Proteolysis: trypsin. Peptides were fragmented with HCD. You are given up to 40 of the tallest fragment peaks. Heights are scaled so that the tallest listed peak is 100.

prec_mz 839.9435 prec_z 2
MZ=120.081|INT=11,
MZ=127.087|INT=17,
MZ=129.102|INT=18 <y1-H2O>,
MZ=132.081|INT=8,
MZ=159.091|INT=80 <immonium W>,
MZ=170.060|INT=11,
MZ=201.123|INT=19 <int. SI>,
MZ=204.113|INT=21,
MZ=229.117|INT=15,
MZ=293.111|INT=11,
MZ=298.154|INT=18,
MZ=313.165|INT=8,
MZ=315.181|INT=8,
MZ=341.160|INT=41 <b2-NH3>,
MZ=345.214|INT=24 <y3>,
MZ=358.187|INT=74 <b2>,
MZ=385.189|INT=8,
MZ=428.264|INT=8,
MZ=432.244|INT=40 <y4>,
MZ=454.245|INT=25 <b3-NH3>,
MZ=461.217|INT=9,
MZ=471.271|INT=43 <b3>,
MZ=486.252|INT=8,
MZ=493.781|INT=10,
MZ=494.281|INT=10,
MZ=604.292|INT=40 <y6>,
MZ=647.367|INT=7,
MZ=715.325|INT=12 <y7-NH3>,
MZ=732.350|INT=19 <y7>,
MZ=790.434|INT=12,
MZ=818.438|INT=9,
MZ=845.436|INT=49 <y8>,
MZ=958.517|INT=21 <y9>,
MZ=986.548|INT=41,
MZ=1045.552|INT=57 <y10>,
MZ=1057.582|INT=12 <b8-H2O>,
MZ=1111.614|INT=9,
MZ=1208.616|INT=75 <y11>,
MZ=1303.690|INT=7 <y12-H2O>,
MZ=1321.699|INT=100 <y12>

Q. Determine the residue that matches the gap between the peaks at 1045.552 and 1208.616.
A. The separation is 163.064, consistent with tyrosine (Y) at residue mass 163.063.

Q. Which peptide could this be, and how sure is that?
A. (+43.01)-WKLYSILQGDSPTK
Probability: 0.98
Not ruled out: -

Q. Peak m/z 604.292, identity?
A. m/z 604.292 represents y6, namely the last 6 residues (GDSPTK), charge 1+.